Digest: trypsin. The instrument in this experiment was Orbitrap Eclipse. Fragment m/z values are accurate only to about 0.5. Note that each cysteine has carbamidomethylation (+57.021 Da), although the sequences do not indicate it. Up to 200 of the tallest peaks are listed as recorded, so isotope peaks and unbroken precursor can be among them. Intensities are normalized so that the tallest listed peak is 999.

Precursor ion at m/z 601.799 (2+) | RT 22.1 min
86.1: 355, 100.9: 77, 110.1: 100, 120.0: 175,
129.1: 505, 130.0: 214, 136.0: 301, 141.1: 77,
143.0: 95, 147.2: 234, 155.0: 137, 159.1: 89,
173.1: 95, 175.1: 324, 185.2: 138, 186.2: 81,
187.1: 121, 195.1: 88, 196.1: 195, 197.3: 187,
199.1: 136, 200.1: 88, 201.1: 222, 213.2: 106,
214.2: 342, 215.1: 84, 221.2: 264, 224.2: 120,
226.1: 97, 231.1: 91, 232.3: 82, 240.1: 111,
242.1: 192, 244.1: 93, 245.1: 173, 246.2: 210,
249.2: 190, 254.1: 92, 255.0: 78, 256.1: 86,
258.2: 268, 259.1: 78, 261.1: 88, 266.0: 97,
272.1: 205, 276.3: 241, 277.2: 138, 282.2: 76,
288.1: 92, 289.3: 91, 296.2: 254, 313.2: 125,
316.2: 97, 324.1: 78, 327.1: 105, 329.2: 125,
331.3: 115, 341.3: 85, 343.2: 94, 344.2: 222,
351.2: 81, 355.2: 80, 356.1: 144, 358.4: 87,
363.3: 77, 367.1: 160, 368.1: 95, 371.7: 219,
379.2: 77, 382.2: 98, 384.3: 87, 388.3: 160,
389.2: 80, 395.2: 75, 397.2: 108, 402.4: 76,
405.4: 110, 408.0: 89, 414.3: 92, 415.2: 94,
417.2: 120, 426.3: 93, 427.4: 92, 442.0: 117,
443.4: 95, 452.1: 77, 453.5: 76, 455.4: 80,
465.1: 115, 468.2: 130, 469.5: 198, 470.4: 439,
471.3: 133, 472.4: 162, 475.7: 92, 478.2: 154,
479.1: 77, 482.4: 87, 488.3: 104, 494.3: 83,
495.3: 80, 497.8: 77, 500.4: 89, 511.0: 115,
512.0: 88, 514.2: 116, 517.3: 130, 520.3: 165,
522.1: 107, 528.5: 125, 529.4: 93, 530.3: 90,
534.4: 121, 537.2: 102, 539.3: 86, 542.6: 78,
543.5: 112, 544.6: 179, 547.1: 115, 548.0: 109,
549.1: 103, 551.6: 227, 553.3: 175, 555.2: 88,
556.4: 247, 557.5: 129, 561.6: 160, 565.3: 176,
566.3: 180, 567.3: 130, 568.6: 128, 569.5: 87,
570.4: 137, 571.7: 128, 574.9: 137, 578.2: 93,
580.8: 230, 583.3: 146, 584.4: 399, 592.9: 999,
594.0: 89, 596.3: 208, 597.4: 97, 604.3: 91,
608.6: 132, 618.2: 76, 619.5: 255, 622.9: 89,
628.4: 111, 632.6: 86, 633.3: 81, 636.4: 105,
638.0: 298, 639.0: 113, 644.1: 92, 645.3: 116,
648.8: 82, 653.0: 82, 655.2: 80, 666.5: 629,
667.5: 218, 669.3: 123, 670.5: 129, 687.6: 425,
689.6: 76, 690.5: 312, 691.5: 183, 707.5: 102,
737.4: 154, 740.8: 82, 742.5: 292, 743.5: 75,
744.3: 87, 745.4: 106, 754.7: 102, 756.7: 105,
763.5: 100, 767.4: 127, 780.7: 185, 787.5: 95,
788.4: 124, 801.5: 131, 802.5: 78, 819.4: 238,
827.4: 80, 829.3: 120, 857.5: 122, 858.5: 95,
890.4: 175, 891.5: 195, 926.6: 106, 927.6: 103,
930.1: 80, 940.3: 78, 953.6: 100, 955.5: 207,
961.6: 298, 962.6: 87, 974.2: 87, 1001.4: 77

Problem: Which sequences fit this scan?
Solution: QLAAEAVDEEK, firm, 99%

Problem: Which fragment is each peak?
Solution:
* 86.1 = imm L/I
* 129.1 = y1-18
* 147.2 = y1
* 214.2 = a2
* 224.2 = b2-18
* 276.3 = y2
* 384.3 = b4
* 405.4 = y3
* 520.3 = y4
* 584.4 = b6
* 592.9 = precursor-18^2
* 666.5 = b7-17
* 667.5 = b7-17+i
* 690.5 = y6
* 691.5 = y6+i
* 819.4 = y7
* 961.6 = y9
* 962.6 = y9+i

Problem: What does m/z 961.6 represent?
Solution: The peak at m/z 961.6 belongs to y9, i.e. the last 9 residues (AAEAVDEEK), charge 1+.